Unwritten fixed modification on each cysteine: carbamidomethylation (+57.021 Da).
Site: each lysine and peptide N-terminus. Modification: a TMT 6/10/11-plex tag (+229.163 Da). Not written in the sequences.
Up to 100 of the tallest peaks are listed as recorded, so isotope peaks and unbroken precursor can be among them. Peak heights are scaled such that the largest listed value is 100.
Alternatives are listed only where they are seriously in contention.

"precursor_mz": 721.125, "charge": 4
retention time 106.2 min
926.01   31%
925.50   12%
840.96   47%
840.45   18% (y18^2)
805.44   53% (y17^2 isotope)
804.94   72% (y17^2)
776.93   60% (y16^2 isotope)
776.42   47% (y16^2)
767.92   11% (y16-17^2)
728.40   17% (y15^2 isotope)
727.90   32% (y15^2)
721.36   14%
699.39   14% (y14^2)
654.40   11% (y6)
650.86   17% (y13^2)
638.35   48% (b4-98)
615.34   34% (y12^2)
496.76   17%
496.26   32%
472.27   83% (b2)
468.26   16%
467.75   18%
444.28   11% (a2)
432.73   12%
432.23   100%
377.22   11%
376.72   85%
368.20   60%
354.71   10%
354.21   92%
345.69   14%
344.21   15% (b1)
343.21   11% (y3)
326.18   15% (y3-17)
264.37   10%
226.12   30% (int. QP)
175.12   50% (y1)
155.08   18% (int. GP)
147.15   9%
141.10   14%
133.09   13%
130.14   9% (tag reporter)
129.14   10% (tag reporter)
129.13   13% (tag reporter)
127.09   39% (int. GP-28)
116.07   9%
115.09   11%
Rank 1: NQPS[Phospho]PQAGLAGPGPAGYGAARPTIPAR
Certainty: high, 99%
Elemental formula: C120[13C]4H199N37[15N]O39P
Monoisotopic mass: 2880.4599 Da
Explained intensity: 54%
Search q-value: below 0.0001
Source protein: Synaptojanin-1 (Synj1, Q8CHC4)
Protein positions: 1172-1198
Organism: Mus musculus
Neutral mass: 2880.471 Da
Residues whose order the peaks leave open: P3-L9, G16-R21, P22-I24, P25-A26

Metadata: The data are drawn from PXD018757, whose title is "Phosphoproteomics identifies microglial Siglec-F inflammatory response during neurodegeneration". Derived from Mus musculus. Experimental condition: method: TMT labelled, phosphopeptide enrichment, LC-MS/MS. The enzyme used for digestion was trypsin. The spectra were recorded with HCD fragmentation.